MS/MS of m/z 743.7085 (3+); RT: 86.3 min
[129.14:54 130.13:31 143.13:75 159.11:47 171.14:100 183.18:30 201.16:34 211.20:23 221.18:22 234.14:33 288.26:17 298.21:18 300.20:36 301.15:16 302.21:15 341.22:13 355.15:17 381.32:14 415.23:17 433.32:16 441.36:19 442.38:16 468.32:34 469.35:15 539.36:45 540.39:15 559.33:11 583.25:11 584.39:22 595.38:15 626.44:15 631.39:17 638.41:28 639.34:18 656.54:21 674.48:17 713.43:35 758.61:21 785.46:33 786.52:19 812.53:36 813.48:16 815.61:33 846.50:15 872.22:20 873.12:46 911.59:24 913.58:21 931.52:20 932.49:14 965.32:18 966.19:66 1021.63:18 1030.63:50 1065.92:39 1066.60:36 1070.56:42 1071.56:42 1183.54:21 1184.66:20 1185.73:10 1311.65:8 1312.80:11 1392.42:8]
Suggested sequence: VAEWDSTEKIGDLFVASFSK
ID confidence: 0.99
Formula: C102H153N23O33
Precursor error: +1.6 ppm
Explained intensity: 43%
Cleavages seen: 12 of 19
Observed mass: 2228.104 Da
Order taken from the database: W4-E8, G11-L13, S19-K20
Peak annotations:
171.14 b2
143.13 a2
129.14 y1-H2O
159.11 W immonium
539.36 y5
1070.56 y10
1065.92 y19++
300.20 b3
468.32 y4
234.14 y2
785.46 y7
638.41 y6
1183.54 y11
656.54 y12++
1184.66 y11 M+1
786.52 y7 M+1
965.32 y17++
540.39 y5 M+1
469.35 y4 M+1
381.32 y3
583.25 b5-H2O
1311.65 y12

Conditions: The sample originates from Mus musculus. Sample conditions: strain: Swiss; material: brain synaptic membrane fraction; time: postnatal day 15; extract: immunoprecipitation, on-bead tryptic digest. Cleavage enzyme: trypsin. The fragmentation method was HCD, and the measurements were made on Orbitrap Fusion Lumos. Fragment tolerance: 0.5 m/z.